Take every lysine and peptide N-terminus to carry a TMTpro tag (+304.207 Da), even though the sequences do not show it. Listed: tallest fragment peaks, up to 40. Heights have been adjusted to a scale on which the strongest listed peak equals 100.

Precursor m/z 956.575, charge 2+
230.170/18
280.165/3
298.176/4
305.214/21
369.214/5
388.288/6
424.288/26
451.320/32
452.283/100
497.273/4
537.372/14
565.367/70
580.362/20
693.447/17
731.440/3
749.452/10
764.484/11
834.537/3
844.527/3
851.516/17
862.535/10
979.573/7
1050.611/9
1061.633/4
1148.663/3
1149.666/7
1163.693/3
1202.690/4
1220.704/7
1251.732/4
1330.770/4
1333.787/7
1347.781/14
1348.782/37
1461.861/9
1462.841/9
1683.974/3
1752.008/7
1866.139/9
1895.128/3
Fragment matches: 451.320 [y1] | 580.362 [y2] | 693.447 [y3] | 764.484 [y4] | 851.516 [y5] | 979.573 [y6] | 1050.611 [y7] | 1163.693 [y8] | 1347.781 [y10] | 452.283 [b1] | 565.367 [b2] | 749.452 [b4] | 862.535 [b5] | 1061.633 [b7] | 1148.663 [b8] | 731.440 [b4-H2O] | 844.527 [b5-H2O] | 424.288 [a1] | 537.372 [a2] | 834.537 [a5] | 280.165 [int LPS-H2O] | 298.176 [int LPS] | 369.214 [int PSLA] | 497.273 [int PSLAQ] | 305.214 [cleaved tag]
Best match: FLPSLAQSALEK [99%]
Mods: only the fixed ones | Chemical formula: C76[13C]14H148N16[15N]4O24 | Monoisotopic mass: 1911.1326 Da | Share of listed intensity explained: 76% | Backbone bonds with an ion: 10 of 11 | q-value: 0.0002 | Source protein: von Willebrand factor A domain-containing protein 8 (Vwa8, Q8CC88)

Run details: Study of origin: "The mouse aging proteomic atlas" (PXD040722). Organism(s): Mus musculus. Cleaved with trypsin. Measurements were performed with Orbitrap Fusion Lumos as the instrument.